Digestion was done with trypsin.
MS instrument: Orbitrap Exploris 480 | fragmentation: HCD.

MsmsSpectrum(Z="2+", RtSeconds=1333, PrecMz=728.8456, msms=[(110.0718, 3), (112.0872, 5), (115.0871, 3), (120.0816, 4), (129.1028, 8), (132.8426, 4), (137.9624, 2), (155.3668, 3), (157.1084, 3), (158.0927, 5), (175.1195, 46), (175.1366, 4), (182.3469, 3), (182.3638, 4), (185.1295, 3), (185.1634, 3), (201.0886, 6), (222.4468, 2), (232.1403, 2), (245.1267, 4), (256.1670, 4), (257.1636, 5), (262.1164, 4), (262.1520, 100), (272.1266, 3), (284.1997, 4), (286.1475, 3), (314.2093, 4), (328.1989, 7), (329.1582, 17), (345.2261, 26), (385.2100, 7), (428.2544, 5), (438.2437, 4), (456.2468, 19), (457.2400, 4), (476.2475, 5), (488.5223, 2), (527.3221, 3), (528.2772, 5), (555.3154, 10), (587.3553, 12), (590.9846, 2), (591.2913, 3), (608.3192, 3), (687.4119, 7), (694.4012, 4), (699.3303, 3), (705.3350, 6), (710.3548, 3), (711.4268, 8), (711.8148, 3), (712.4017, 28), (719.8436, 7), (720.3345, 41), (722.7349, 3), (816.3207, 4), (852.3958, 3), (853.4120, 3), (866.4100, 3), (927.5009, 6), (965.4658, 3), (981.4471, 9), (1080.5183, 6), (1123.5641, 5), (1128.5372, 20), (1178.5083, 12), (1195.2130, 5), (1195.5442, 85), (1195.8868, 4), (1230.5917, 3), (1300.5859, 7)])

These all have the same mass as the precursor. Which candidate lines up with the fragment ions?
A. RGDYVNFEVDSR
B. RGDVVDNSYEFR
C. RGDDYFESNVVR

Selected: A, RGDYVNFEVDSR. Totals of matched b and y ions: 14 for A, 4 for B and 4 for C.

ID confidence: high, 99%
Assignments:
262.1520 → y2
1195.5442 → b10
175.1195 → y1
720.3345 → p-NH3(2+)
1128.5372 → y9
329.1582 → b3
1178.5083 → b10-NH3
981.4471 → b8
719.8436 → p-H2O(2+)
1300.5859 → y11
1080.5183 → b9
705.3350 → b6
112.0872 → Imm-R-NH3
476.2475 → y4
158.0927 → y1-NH3
245.1267 → y2-NH3
120.0816 → Imm-F
965.4658 → y8
866.4100 → y7
157.1084 → y1-H2O
852.3958 → b7
591.2913 → b5